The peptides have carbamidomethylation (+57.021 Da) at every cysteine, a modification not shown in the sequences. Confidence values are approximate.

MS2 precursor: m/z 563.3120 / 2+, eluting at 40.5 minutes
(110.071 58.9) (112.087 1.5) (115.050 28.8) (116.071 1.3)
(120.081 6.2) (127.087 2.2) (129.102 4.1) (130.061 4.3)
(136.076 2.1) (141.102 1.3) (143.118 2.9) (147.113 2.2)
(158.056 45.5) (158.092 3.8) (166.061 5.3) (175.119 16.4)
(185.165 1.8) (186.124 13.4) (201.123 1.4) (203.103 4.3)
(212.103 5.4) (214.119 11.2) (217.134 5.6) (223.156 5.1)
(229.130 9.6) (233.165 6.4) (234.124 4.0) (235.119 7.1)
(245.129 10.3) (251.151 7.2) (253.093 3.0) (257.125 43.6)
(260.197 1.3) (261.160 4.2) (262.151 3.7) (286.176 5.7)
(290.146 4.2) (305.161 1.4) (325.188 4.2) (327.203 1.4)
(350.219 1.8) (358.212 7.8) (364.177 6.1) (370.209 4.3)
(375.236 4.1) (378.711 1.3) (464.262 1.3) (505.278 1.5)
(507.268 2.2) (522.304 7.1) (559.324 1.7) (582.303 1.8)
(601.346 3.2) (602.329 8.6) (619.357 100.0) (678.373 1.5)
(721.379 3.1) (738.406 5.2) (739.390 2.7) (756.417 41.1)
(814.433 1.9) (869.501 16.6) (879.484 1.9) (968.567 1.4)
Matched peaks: 110.07 (Imm-H); 112.09 (Imm-R-17); 120.08 (Imm-F); 130.06 (a1); 158.06 (b1); 158.09 (y1-17); 175.12 (y1); 201.12 (int(LS)); 217.13 (int(PF-28)); 223.16 (int(IH-28)); 229.13 (a2); 233.17 (int(FL-28)); 235.12 (int(HP)); 245.13 (int(PF)); 251.15 (int(IH)); 257.13 (b2); 261.16 (int(FL)); 262.15 (y2); 350.22 (int(VIH)); 358.21 (y3-17); 370.21 (b3); 375.24 (y3); 378.71 (y6^2+); 505.28 (y4-17); 507.27 (b4); 522.30 (y4); 601.35 (y5-18); 602.33 (y5-17); 619.36 (y5); 738.41 (y6-18); 739.39 (y6-17); 756.42 (y6); 869.50 (y7); 968.57 (y8)
Sequence: [Carbamyl]-NVIHPFLSR (confidence 99%)
Calculated mass: 1124.6091 Da; Precursor mass error: +0.3 ppm; Explained intensity: 77%; Protein match: Valine--tRNA ligase (VARS1, P26640); Organism: Homo sapiens; Observed mass: 1124.609 Da

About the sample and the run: The sample analysed here came from Homo sapiens. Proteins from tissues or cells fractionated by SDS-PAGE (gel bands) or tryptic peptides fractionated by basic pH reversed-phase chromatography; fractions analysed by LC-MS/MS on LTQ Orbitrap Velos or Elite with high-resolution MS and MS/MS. Experimental condition: clinical group: histologically normal; time: adult; material: CD4+ T cells; extract: basic reversed-phase peptide fractionation; method: basic reversed-phase fractionation, LTQ Orbitrap Velos; fraction: 14. Digestion: trypsin. MS2 fragmentation method: HCD.